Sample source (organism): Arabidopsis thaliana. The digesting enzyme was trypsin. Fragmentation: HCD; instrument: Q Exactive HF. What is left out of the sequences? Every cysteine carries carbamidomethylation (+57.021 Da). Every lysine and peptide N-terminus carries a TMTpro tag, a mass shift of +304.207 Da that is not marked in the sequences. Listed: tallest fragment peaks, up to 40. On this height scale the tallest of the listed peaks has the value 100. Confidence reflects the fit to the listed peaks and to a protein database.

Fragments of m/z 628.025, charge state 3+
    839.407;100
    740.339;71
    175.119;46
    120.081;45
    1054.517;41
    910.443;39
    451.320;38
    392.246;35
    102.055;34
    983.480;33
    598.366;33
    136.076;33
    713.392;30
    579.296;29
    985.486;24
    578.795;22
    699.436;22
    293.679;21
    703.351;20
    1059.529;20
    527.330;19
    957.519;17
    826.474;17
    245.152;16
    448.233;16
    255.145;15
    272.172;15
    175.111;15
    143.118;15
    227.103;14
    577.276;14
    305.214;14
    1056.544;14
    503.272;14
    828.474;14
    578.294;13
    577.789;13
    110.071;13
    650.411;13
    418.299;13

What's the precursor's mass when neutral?
1881.053 Da, found by subtracting 1.00728 from the m/z and multiplying the difference by 3.

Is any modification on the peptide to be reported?
No, nothing to report.

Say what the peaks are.
y1 at 175.119, y2 at 272.172, y5 at 527.330, y6 at 598.366, y7 at 713.392, y8 at 826.474, b1 at 392.246, b4 at 699.436, b5 at 828.474, b6 at 957.519, y2-NH3 at 255.145, Imm-E at 102.055, whole tag at 305.214

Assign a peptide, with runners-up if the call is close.
1) SPPIEEVIDAGVVPR 99%

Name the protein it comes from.
Importin subunit alpha-2 (IMPA2, F4JL11), residues 110 to 124 (other genes whose proteins hold it: 2).

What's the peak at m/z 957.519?
The peak at m/z 957.519 is b6: the first 6 residues (SPPIEE), charge 1+.

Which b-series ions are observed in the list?
b1, b4, b5 and b6.

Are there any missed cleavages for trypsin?
There are none.